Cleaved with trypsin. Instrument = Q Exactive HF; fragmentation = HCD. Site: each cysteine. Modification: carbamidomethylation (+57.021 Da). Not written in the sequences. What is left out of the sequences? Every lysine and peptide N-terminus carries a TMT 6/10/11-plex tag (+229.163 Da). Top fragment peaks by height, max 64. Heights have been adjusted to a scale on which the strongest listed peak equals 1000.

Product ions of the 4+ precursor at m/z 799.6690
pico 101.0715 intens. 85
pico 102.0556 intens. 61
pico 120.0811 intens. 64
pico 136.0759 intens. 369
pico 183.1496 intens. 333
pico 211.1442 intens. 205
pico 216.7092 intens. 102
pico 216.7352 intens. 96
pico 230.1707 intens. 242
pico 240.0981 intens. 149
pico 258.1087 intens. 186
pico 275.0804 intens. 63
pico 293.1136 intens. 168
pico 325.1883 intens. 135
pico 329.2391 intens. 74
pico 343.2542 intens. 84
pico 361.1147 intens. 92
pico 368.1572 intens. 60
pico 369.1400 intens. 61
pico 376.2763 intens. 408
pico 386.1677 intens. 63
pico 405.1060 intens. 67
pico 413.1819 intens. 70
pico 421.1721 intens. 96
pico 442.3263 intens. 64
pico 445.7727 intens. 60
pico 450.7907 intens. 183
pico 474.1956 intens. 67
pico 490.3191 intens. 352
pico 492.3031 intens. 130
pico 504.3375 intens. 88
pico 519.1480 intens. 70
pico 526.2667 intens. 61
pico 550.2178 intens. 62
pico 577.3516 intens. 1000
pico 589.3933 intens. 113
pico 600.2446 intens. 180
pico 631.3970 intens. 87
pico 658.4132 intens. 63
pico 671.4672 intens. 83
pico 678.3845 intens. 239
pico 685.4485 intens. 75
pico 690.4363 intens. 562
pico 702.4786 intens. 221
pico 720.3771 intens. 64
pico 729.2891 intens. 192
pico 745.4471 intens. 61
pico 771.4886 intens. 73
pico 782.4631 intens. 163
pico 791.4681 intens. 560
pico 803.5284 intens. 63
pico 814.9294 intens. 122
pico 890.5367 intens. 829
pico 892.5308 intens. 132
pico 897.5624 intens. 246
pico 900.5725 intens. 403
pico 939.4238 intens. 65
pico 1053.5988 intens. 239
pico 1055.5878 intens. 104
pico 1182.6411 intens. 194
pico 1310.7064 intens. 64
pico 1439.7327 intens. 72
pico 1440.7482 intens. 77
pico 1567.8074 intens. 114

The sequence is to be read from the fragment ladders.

Neutral mass 3194.647 Da (precursor m/z 799.6690, 4+).

Start at 19.018 (water plus a proton) and follow the y series from the C-terminus:
y1 376.2763: +357.2585 = K(+229.16)
y2 490.3191: +114.0428 = N
y3 577.3516: +87.0325 = S
y4 690.4363: +113.0847 = L/I
y5 803.5284: +113.0921 = L/I
y6 900.5725: +97.0441 = P
MH+ exceeds the last y ion by 2295.08, corresponding to a gap, not read here

b series, N-terminal residue first, counted from a proton (1.007):
b2 492.3031: +491.2958 = a gap (could be V + Y, after taking off the terminal +229.16, in either order)
b3 678.3845: +186.0814 = W
b4 791.4681: +113.0836 = L/I
b5 890.5367: +99.0686 = V
b6 1053.5988: +163.0621 = Y
b7 1182.6411: +129.0423 = E
b8 1310.7064: +128.0653 = Q
b9 1439.7327: +129.0263 = E
b10 1567.8074: +128.0747 = Q

Between the cleavages of b 1567.8074 and y 900.5725, by the precursor mass: 728.28 = a gap, not read here

So far the sequence reads [491.2958]WLVYEQEQ[728.28]PLLSNK, with masses in place of the unread parts. L = Leu or Ile.

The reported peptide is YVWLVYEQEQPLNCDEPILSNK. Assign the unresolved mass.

(tmt)-YV weighs 491.295, for the gap of 491.2958.
PLNC(cam)DE weighs 728.280, for the gap of 728.28.
Calculated mass 3194.636 Da; observed 3194.647 Da.

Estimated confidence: 99%
Interpreted peaks: [(101.0715, "Imm-Q"), (102.0556, "Imm-E"), (136.0759, "Imm-Y"), (183.1496, "int(PL-CO)"), (211.1442, "int(PL)"), (230.1707, "tag ion"), (240.0981, "int(EQ-H2O)"), (258.1087, "int(EQ)"), (275.0804, "int(NC)"), (293.1136, "int(YE)"), (325.1883, "int(PLN)"), (368.1572, "int(QEQ-H2O)"), (376.2763, "y1"), (386.1677, "int(QEQ)"), (405.1060, "int(CDE)"), (421.1721, "int(YEQ)"), (450.7907, "y6^2+"), (490.3191, "y2"), (492.3031, "b2"), (519.1480, "int(NCDE)"), (550.2178, "int(YEQE)"), (577.3516, "y3"), (600.2446, "int(PLNCD)"), (678.3845, "b3"), (690.4363, "y4"), (729.2891, "int(PLNCDE)"), (791.4681, "b4"), (803.5284, "y5"), (814.9294, "y12^2+"), (890.5367, "b5"), (900.5725, "y6"), (1053.5988, "b6"), (1182.6411, "b7"), (1310.7064, "b8"), (1439.7327, "b9"), (1440.7482, "b9 isotope"), (1567.8074, "b10")]